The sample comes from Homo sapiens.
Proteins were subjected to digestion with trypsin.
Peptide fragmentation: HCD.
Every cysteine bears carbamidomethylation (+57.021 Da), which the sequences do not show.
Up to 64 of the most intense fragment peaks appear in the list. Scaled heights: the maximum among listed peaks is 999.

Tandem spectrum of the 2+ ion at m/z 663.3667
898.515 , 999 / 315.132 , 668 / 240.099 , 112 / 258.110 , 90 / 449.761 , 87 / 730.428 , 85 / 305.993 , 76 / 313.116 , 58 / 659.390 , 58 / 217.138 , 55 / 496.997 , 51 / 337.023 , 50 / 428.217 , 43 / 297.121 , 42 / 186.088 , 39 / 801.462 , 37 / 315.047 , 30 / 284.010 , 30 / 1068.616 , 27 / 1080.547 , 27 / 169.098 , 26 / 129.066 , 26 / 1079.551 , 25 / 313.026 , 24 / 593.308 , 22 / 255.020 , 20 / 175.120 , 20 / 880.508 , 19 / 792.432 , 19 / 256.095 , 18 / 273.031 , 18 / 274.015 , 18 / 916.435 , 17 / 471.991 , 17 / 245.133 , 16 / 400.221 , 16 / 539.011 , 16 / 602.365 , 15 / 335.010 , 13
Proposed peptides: {"[+42.0106]-SQGLPAAGSVLQR": "very high"}
Mods: acetylation on the N-terminus | Chemical formula: C56H96N18O19 | Calculated mass: 1324.7099 Da | From protein: Basic leucine zipper transcriptional factor ATF-like 3 (BATF3, Q9NR55) | Protein's organism: Homo sapiens | Neutral mass: 1324.719 Da
Peak assignments: y_9 at 898.52, b_3 at 315.13, b_2-18 at 240.10, b_2 at 258.11, y_9^2 at 449.76, y_7 at 730.43, y_6 at 659.39, b_4 at 428.22, b_3-18 at 297.12, QG internal at 186.09, y_8 at 801.46, y_11 at 1068.62, PA internal at 169.10, AG internal at 129.07, y_1 at 175.12, y_9-18 at 880.51, a_4 at 400.22, y_5 at 602.37